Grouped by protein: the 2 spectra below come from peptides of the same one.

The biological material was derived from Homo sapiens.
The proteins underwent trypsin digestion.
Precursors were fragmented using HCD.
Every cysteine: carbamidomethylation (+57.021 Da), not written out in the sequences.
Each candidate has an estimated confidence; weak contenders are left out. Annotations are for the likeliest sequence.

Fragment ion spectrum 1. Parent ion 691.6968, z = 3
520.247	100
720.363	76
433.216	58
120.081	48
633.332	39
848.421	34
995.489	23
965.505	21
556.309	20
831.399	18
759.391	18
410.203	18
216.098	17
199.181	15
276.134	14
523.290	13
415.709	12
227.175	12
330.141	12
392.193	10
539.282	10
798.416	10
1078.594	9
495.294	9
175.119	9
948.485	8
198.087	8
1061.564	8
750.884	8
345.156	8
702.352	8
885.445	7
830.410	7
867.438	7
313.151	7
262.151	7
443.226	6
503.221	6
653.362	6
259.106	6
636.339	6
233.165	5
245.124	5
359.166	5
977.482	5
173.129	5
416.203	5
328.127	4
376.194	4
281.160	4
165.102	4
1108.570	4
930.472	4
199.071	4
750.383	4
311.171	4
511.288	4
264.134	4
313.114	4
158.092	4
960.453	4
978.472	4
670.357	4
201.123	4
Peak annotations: 520.247 (y5) | 720.363 (y7) | 433.216 (y4) | 120.081 (Imm-F) | 633.332 (y6) | 848.421 (y8) | 995.489 (y9) | 965.505 (b9) | 556.309 (b5) | 831.399 (y8-NH3) | 759.391 (y14++) | 410.203 (int PPSQ) | 216.098 (int SQ) | 199.181 (a2) | 276.134 (int FQ) | 523.290 (int PPSQI) | 415.709 (y8-H2O++) | 227.175 (b2) | 330.141 (int SQN) | 539.282 (b5-NH3) | 1078.594 (b10) | 175.119 (y1) | 948.485 (b9-NH3) | 198.087 (int SQ-H2O) | 1061.564 (b10-NH3) | 702.352 (y7-H2O) | 830.410 (y8-H2O) | 313.151 (int PSQ) | 262.151 (y2) | 443.226 (int LSQN) | 503.221 (y5-NH3) | 653.362 (b6) | 636.339 (b6-NH3) | 245.124 (y2-NH3) | 359.166 (y3-NH3) | 977.482 (y9-H2O) | 173.129 (int LS-CO) | 416.203 (y8-NH3++) | 376.194 (y3) | 1108.570 (y10) | 750.383 (y14-H2O++) | 158.092 (y1-NH3) | 978.472 (y9-NH3) | 670.357 (int PPSQIF) | 201.123 (int LS)
Peptide call: LLSQNPPSQIFQSLSGNSR (firm)

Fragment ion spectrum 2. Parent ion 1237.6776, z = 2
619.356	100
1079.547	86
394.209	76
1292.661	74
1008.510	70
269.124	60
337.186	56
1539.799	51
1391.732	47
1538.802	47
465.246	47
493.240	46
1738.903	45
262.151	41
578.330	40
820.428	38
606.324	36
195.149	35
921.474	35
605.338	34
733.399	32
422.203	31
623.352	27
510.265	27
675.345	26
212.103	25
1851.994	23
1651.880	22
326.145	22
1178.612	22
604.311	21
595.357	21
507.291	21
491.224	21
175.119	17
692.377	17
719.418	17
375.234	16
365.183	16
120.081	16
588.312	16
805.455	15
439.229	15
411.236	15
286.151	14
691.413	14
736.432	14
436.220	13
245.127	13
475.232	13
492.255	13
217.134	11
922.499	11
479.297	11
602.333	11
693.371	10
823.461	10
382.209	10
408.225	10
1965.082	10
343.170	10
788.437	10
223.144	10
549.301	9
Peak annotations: 619.356 (y5) | 1079.547 (y10) | 1292.661 (y12) | 1008.510 (y9) | 269.124 (b3) | 1539.799 (y14 iso1) | 1391.732 (y13) | 1538.802 (y14) | 493.240 (b6-NH3) | 1738.903 (y16) | 262.151 (y2) | 820.428 (y7) | 606.324 (b7-NH3) | 921.474 (y8) | 605.338 (b7-H2O) | 733.399 (y6) | 422.203 (b5-NH3) | 623.352 (b7) | 510.265 (b6) | 212.103 (int PN) | 1851.994 (y17) | 1651.880 (y15) | 326.145 (b4) | 1178.612 (y11) | 595.357 (a7) | 175.119 (y1) | 375.234 (y3) | 120.081 (Imm-F) | 805.455 (b9-H2O) | 439.229 (b5) | 411.236 (a5) | 736.432 (b8) | 245.127 (y2-NH3) | 492.255 (b6-H2O) | 602.333 (y5-NH3) | 823.461 (b9) | 382.209 (int PNGL) | 1965.082 (y18)
Peptide call: GPNGLAILSLFVNVASTSNPFLSR (firm)

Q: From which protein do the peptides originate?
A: Carbonic anhydrase-related protein 11 (CA11, O75493).

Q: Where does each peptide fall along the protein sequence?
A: GPNGLAILSLFVNVASTSNPFLSR (177-200), LLSQNPPSQIFQSLSGNSR (271-289).

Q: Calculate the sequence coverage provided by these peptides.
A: The covered part amounts to 43 of 328 residues (13%).